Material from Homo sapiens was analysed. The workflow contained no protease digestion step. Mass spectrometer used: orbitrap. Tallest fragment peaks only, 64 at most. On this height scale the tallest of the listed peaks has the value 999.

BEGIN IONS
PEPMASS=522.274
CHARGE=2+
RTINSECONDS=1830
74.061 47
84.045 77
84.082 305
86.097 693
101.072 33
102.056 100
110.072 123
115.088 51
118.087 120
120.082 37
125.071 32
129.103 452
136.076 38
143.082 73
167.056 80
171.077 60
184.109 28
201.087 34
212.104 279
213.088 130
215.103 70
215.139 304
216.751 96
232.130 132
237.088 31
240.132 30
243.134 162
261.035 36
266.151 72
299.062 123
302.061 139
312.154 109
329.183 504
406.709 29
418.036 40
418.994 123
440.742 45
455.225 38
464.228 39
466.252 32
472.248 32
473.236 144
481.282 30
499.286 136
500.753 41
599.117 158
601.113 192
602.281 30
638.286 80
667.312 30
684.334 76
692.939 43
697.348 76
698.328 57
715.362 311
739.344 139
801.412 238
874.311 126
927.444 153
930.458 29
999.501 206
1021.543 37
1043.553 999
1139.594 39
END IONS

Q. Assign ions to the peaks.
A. {"y1 +V": 118.087, "y2 +N": 232.130, "y3 +P": 329.183, "y7": 801.412, "y8 +E": 930.458, "b2 +LE": 243.134, "b4 +KQ": 499.286, "b6 +SE": 715.362, "b7^2 +P": 406.709, "y2-NH3": 215.103, "y3-NH3": 312.154, "b4-H2O": 481.282, "b6-H2O": 697.348, "b8-NH3^2": 455.225, "a2": 215.139, "int. EKQS": 473.236, "immonium E-H2O": 84.045, "immonium K-NH3": 84.082, "immonium L/I": 86.097, "immonium Q": 101.072, "immonium E": 102.056}

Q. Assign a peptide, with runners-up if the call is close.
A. LEKQSEPNV - confident

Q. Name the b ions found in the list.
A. b2, b4, b6 and b7.

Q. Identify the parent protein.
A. Target of rapamycin complex 2 subunit MAPKAP1 (MAPKAP1, Q9BPZ7), residues 325 to 333.

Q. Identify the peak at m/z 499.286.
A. The ion b4 gives the peak at m/z 499.286; it corresponds to the first 4 residues (LEKQ), charge 1+.